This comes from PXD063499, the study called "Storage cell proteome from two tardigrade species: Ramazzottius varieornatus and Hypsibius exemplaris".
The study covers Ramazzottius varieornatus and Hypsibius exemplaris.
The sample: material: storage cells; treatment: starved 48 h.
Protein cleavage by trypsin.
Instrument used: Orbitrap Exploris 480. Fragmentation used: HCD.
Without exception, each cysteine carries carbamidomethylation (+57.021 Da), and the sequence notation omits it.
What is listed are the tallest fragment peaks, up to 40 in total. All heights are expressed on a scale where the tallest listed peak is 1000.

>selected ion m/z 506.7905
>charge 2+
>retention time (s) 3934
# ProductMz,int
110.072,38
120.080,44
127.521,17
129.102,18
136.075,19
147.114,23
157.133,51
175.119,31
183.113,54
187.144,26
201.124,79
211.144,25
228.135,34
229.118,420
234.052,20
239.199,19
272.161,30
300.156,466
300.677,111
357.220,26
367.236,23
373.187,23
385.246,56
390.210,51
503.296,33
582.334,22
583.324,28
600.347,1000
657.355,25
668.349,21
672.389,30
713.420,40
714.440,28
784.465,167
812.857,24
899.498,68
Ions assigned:
600.347  y6
300.156  b3
229.118  b2
784.465  y8
300.677  y6^2
201.124  a2
899.498  y9
390.210  y4
503.296  y5
175.119  y1
272.161  a3
583.324  y6-NH3
357.220  y7^2
211.144  int(LP)
373.187  y4-NH3
582.334  y6-H2O
Call: LDALPLSGAR (confidence 0.90)
Modified residues: none; Elemental formula: C44H77N13O14; Theoretical neutral mass: 1011.5713 Da; Error: -4.8 ppm; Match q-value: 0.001